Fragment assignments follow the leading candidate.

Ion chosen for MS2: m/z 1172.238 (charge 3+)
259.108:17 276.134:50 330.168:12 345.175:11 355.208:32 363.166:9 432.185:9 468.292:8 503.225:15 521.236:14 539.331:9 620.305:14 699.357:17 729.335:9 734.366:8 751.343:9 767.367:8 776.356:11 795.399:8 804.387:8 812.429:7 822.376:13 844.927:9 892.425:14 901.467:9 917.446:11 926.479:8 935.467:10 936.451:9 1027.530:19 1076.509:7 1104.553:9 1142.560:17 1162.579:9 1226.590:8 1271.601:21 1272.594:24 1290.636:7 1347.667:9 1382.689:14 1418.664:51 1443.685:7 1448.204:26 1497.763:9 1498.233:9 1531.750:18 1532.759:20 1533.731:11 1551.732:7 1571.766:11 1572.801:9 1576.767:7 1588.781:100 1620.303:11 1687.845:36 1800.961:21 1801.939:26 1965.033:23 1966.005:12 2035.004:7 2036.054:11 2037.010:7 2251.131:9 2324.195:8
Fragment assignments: y3 = 355.208, y4 = 468.292, y5 = 539.331, y6 = 699.357, y7 = 812.429, y8 = 926.479, y9 = 1027.530, y10 = 1142.560, y11 = 1271.601, y12 = 1418.664, y13 = 1531.750, y14 = 1588.781, y15 = 1687.845, y16 = 1800.961, y18 = 2035.004, y20 = 2251.131, y23++ = 1290.636, y25++ = 1382.689, y26++ = 1448.204, y29++ = 1576.767, y30++ = 1620.303, b2 = 276.134, b3 = 363.166, b5 = 521.236, b6 = 620.305, b7 = 751.343, b8 = 822.376, b9 = 935.467, y14-NH3 = 1571.766, b2-NH3 = 259.108, b4-H2O = 432.185, b5-H2O = 503.225, b8-H2O = 804.387, b9-H2O = 917.446, SSAV internal = 345.175, y11 isotope = 1272.594, y13 isotope = 1532.759
Call: FQSSAVMALQ(deam)EASEAYLVGLFEDTNLC(cam)AIHAK [uncertain]; else FQSSAVMALQEASEAYLVGLFEDTNLC(cam)AIHAK at M+1 [outside chance]
Precursor neutral mass: 3513.692 Da

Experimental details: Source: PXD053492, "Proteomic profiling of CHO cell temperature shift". Species sampled: Cricetulus griseus. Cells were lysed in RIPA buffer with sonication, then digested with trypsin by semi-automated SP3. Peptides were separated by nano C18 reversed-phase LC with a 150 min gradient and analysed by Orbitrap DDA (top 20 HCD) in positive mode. Recorded for this sample: strain: CHO-K1 (monoclonal antibody producing); material: cells; medium: SFM-II; treatment: temperature shift to 31 °C. Protease: trypsin. Tandem mass spectra were obtained on Orbitrap Eclipse by means of HCD fragmentation.